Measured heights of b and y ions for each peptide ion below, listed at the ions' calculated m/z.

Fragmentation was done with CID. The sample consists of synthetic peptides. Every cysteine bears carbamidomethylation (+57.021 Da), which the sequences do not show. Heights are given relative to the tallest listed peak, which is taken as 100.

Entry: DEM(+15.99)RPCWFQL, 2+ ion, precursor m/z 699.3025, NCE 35
245.0768 (1) b2
260.1605 (4) y2
323.1367 (1) b5++
392.1122 (1) b3
403.1520 (1) b6++
407.2289 (6) y3
496.1917 (1) b7++
548.2133 (9) b4
569.7259 (11) b8++
577.2677 (3) y8++
593.3082 (3) y4
633.7552 (100) b9++
641.7890 (1) y9++
645.2661 (2) b5
753.3389 (1) y5
805.2968 (6) b6
850.3916 (8) y6
991.3760 (23) b7
1006.4927 (2) y7
1138.4445 (18) b8
1153.5281 (1) y8
1266.5031 (1) b9
1282.5707 (1) y9

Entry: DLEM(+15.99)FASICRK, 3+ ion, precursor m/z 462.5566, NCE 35
147.1128 (1) y1
229.1183 (13) b2
232.1259 (1) y3++
288.6679 (1) y4++
303.2139 (1) y2
332.1840 (3) y5++
358.1609 (2) b3
367.7025 (4) y6++
441.2367 (14) y7++
505.1963 (1) b4
514.7545 (21) y8++
576.3286 (1) y4
579.2758 (100) y9++
620.2784 (1) b10++
635.8177 (1) y10++
663.3607 (1) y5
723.3018 (1) b6
734.3978 (1) y6
810.3339 (2) b7
881.4662 (1) y7

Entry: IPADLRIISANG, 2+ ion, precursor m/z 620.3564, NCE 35
190.0822 (6) y2
211.1441 (3) b2
261.1194 (2) y3
282.1812 (1) b3
333.7003 (1) b6++
348.1514 (14) y4
390.2423 (3) b7++
397.2082 (8) b4
422.2560 (1) y8++
446.7844 (4) b8++
461.2354 (5) y5
490.3004 (4) b9++
510.2922 (3) b5
515.2880 (1) y10++
525.8190 (5) b10++
563.8144 (100) y11++
574.3195 (9) y6
582.8404 (46) b11++
666.3933 (8) b6
730.4206 (7) y7
779.4774 (20) b7
843.5047 (12) y8
892.5615 (60) b8
958.5316 (7) y9
979.5935 (8) b9
1029.5687 (18) y10
1050.6306 (19) b10
1126.6215 (9) y11
1164.6736 (1) b11

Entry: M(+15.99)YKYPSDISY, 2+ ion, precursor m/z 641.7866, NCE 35
182.0812 (5) y1
269.1132 (58) y2
311.1060 (8) b2
350.1622 (1) b5++
382.1973 (7) y3
439.2010 (10) b3
451.1917 (10) b7++
486.7373 (1) y8++
497.2242 (3) y4
507.7337 (47) b8++
551.2497 (100) b9++
568.2689 (1) y9++
584.2562 (3) y5
602.2643 (26) b4
681.3090 (24) y6
699.3171 (2) b5
786.3491 (4) b6
844.3723 (14) y7
901.3760 (24) b7
972.4673 (10) y8
1014.4601 (91) b8
1101.4921 (14) b9
1135.5306 (1) y9

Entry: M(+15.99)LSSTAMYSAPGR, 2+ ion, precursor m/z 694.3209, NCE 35
232.1404 (2) y2
261.1267 (26) b2
329.1932 (100) y3
348.1588 (12) b3
391.1867 (1) y7++
400.2303 (64) y4
426.7053 (1) y8++
435.1908 (2) b4
487.2623 (65) y5
536.2385 (8) b5
564.2611 (1) y11++
607.2756 (15) b6
620.8032 (1) y12++
650.3256 (67) y6
738.3161 (18) b7
781.3661 (51) y7
852.4033 (36) y8
901.3794 (23) b8
953.4509 (24) y9
988.4114 (33) b9
1040.4829 (39) y10
1059.4485 (48) b10
1127.5150 (52) y11
1156.5013 (3) b11
1213.5228 (2) b12
1240.5990 (1) y12

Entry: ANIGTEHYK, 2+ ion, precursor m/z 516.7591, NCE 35
147.1128 (4) y1
186.0873 (32) b2
288.6425 (4) y4++
299.1714 (15) b3
310.1761 (14) y2
339.1663 (5) y5++
356.1928 (7) b4
362.1747 (3) b7++
424.2191 (55) y7++
443.7063 (10) b8++
447.2350 (7) y3
457.2405 (9) b5
481.2405 (44) y8++
576.2776 (8) y4
586.2831 (4) b6
677.3253 (18) y5
723.3420 (19) b7
734.3468 (100) y6
847.4308 (43) y7
886.4053 (28) b8
961.4738 (2) y8

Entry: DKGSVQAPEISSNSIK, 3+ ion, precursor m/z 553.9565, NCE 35
174.1181 (1) y3++
231.1396 (1) y4++
244.1292 (2) b2
260.1969 (3) y2
301.1506 (1) b3
308.1585 (5) b6++
318.1716 (1) y6++
343.6770 (13) b7++
347.2289 (2) y3
374.7136 (8) y7++
388.1827 (2) b4
392.2034 (4) b8++
439.2349 (2) y8++
456.7247 (14) b9++
461.2718 (4) y4
487.7613 (100) y9++
513.2667 (34) b10++
523.2798 (30) y10++
548.3038 (11) y5
587.3091 (2) y11++
600.2988 (3) b12++
615.3097 (19) b6
635.3359 (39) y6
657.3203 (2) b13++
680.3594 (1) y13++
686.3468 (68) b7
700.8362 (6) b14++
708.8701 (6) y14++
748.4199 (18) y7
757.3783 (6) b15++
772.9175 (1) y15++
783.3995 (1) b8
877.4625 (6) y8
912.4421 (9) b9
974.5153 (17) y9
1025.5262 (1) b10
1045.5524 (3) y10

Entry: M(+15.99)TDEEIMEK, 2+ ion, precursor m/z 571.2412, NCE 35
249.0903 (24) b2
276.1554 (18) y2
325.1649 (1) y5++
364.1173 (8) b3
389.6862 (1) y6++
407.1959 (68) y3
447.1997 (1) y7++
493.1599 (13) b4
520.2800 (39) y4
622.2025 (14) b5
649.3225 (33) y5
735.2866 (20) b6
778.3651 (40) y6
866.3270 (10) b7
893.3921 (100) y7
994.4398 (17) y8
995.3696 (20) b8

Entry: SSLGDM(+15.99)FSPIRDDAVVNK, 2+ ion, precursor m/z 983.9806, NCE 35
288.1554 (2) b3
345.1768 (2) b4
360.2242 (19) y3
459.2926 (6) y4
460.2038 (2) b5
515.2880 (4) y9++
530.3297 (40) y5
604.2924 (6) b11++
607.2392 (10) b6
607.3304 (10) y11++
645.3566 (32) y6
719.3194 (16) b13++
754.3076 (61) b7
754.3823 (61) y13++
754.8380 (61) b14++
760.3835 (8) y7
804.3721 (19) b15++
840.4065 (25) y15++
841.3397 (19) b8
910.9278 (33) b17++
916.4847 (20) y8
938.3924 (47) b9
940.4645 (100) y17++
1029.5687 (2) y9
1051.4764 (6) b10
1126.6215 (30) y10
1207.5776 (16) b11
1213.6536 (15) y11
1322.6045 (28) b12
1360.7219 (13) y12
1437.6315 (60) b13
1507.7573 (4) y13
1508.6686 (9) b14
1607.7369 (61) b15
1706.8054 (35) b16
1792.8898 (3) y16
1820.8484 (7) b17